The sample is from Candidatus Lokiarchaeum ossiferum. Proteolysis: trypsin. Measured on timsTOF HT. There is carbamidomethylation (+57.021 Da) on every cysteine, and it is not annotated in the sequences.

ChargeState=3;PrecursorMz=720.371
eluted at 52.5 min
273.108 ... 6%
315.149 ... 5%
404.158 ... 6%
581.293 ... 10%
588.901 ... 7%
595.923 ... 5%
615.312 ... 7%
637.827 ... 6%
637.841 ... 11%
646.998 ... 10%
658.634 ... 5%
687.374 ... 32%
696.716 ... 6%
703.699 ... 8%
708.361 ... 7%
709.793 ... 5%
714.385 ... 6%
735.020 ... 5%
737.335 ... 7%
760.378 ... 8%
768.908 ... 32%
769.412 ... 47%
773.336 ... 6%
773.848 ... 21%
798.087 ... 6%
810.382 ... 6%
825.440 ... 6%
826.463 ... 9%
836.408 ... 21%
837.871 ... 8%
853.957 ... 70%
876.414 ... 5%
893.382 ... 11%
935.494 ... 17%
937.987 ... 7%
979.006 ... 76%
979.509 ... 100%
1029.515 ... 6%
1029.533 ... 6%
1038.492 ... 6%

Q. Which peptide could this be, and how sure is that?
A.
1) TTSYGLYVIDLTATDDRVR | almost certain

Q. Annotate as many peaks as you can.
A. 979.509: y17^2+ M+1; 979.006: y17^2+; 853.957: y15^2+; 769.412: y13^2+ M+1; 768.908: y13^2+; 687.374: y12^2+; 935.494: y16^2+; 637.841: y11^2+; 581.293: y10^2+; 825.440: y14^2+; 1029.533: y18^2+

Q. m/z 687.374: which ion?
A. m/z 687.374 is labelled y12^2+, which refers to the last 12 residues (VIDLTATDDRVR), charge 2+.

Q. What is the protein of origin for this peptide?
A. Small ribosomal subunit protein uS2 (rps2, A0ABY6I038), residues 67 to 85.

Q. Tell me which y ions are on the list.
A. y10, y11, y12, y13, y14, y15, y16, y17 and y18.

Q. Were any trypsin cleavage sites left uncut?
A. Yes, 1: after R17.